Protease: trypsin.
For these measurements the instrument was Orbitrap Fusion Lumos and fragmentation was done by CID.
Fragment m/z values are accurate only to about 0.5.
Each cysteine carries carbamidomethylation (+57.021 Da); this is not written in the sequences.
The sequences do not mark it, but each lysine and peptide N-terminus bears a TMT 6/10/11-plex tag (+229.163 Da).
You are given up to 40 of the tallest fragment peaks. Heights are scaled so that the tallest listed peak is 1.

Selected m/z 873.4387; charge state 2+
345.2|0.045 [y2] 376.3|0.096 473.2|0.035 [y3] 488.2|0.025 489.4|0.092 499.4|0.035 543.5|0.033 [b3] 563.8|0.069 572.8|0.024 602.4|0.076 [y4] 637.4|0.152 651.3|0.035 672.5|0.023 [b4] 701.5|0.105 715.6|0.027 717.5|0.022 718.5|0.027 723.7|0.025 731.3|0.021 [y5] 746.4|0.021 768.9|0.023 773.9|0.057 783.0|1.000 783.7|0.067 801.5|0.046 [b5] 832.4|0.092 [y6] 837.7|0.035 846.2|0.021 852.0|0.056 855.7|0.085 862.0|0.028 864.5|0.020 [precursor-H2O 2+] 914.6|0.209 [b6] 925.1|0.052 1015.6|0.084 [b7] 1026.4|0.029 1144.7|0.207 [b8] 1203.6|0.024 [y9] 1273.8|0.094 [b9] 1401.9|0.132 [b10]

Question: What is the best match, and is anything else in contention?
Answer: TLVEEITEEQYY [near certain]

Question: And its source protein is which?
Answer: Protein THEMIS (THEMIS, Q8N1K5), residues 530 to 541.

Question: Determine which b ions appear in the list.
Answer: b3, b4, b5, b6, b7, b8, b9 and b10.

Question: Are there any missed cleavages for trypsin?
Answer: None present.

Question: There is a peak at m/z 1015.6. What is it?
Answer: m/z 1015.6 is b7: the first 7 residues (TLVEEIT), charge 1+.